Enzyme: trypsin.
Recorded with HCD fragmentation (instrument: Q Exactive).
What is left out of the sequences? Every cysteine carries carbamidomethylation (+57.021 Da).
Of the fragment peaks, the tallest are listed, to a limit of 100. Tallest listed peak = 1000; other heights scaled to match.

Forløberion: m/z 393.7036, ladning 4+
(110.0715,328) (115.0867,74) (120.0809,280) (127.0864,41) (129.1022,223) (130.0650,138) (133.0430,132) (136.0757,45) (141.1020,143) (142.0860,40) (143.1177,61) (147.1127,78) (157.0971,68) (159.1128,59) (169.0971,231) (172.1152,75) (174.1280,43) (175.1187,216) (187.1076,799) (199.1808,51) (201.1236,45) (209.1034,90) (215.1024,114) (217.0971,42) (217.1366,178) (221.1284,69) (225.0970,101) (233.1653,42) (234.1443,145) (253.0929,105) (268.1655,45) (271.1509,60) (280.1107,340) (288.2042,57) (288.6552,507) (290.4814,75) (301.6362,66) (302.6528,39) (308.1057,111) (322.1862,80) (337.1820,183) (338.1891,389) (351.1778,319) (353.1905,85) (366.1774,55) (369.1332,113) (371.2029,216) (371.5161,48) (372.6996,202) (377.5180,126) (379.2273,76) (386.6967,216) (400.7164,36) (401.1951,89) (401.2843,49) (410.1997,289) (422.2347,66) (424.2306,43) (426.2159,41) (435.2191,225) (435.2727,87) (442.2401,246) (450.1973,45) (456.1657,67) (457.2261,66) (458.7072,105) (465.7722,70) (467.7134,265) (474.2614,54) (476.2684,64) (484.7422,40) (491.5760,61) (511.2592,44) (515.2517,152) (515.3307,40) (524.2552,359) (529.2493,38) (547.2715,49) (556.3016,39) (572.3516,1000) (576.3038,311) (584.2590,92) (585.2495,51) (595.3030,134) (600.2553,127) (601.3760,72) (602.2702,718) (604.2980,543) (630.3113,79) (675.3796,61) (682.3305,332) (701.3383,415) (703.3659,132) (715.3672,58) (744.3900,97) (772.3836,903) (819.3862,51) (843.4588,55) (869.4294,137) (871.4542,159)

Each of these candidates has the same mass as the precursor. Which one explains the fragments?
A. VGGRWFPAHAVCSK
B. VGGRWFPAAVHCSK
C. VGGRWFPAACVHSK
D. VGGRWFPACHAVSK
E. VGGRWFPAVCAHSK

VGGRWFPAVCAHSK, choice E. b and y ions matched: 15 for A, 16 for B, 17 for C, 15 for D and 19 for E.

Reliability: 99%
Marked peaks: 147.11 = y1 +K; 234.14 = y2 +S; 371.20 = y3 +H; 442.24 = y4 +A; 602.27 = y5 +C; 301.64 = y5²⁺; 701.34 = y6 +V; 351.18 = y6²⁺; 772.38 = y7 +A; 386.70 = y7²⁺; 869.43 = y8 +P; 435.22 = y8²⁺; 290.48 = y8³⁺; 491.58 = y13³⁺; 157.10 = b2 +VG; 556.30 = b5 +GRW; 703.37 = b6 +F; 400.72 = b7²⁺ +P; 871.45 = b8 +A; 424.23 = y4-H2O; 584.26 = y5-H2O; 585.25 = y5-NH3; 426.22 = y8-H2O²⁺; 353.19 = b4-NH3; 129.10 = a2; 843.46 = a8; 268.17 = int PAV; 271.15 = int GGR; 369.13 = int CAH; 456.17 = int CAHS; 110.07 = H immonium; 120.08 = F immonium; 133.04 = C(cam) immonium